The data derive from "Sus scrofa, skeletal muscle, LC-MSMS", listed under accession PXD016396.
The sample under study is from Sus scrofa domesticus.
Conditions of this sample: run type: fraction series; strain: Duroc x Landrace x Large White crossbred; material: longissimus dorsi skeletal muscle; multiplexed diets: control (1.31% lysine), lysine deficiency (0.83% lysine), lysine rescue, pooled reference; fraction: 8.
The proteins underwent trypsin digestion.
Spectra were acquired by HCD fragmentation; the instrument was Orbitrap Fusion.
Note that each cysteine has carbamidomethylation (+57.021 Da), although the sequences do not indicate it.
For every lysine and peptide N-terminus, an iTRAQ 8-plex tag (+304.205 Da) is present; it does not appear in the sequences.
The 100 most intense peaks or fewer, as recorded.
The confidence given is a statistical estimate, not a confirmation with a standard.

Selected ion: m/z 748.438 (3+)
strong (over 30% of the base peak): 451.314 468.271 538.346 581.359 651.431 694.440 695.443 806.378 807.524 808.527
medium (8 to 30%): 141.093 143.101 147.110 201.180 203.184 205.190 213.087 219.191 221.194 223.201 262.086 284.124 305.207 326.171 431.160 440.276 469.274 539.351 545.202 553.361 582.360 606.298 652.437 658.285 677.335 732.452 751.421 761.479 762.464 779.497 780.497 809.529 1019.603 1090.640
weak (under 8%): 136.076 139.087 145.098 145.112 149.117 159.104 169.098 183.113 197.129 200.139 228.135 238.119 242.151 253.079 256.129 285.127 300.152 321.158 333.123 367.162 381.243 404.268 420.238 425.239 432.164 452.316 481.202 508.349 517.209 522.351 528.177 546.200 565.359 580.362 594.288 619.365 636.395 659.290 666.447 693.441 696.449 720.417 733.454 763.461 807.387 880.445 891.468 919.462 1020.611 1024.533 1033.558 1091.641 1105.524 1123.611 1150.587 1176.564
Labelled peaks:
  451.31 y1 +K
  538.35 y2 +S
  651.43 y3 +L
  779.50 y4 +Q
  468.27 b1 +Y
  581.36 b2 +I
  694.44 b3 +L
  807.52 b4 +L
  1019.60 b6 +PD
  1090.64 b7 +A
  761.48 y4-H2O
  762.46 y4-NH3
  381.24 y4-H2O++
  440.28 a1
  553.36 a2
  666.45 a3
  200.14 internal-NI-CO
  213.09 internal-PD
  228.14 internal-NI
  242.15 internal-IQ
  262.09 internal-M[+15.9949]N
  284.12 internal-PDA
  326.17 internal-LPD
  333.12 internal-AM[+15.9949]N
  431.16 internal-PDAM[+15.9949]
  469.27 internal-NIQL
  545.20 internal-PDAM[+15.9949]N
  658.29 internal-PDAM[+15.9949]NI
  136.08 imm Y
  285.13 internal-PDA isotope
  432.16 internal-PDAM[+15.9949] isotope
  452.32 y1 isotope
  539.35 y2 isotope
  582.36 b2 isotope
  652.44 y3 isotope
  659.29 internal-PDAM[+15.9949]NI isotope
  695.44 b3 isotope
  696.45 b3 2nd isotope
  763.46 y4-NH3 isotope
  780.50 y4 isotope
  808.53 b4 isotope
  809.53 b4 2nd isotope
  1020.61 b6 isotope
  1091.64 b7 isotope
Suggested sequence: YILLPDAM[+15.9949]NIQLSK, 99%
Intensity explained: 67%
Bonds covered: 10 of 13
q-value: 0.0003
Measured neutral mass: 2242.292 Da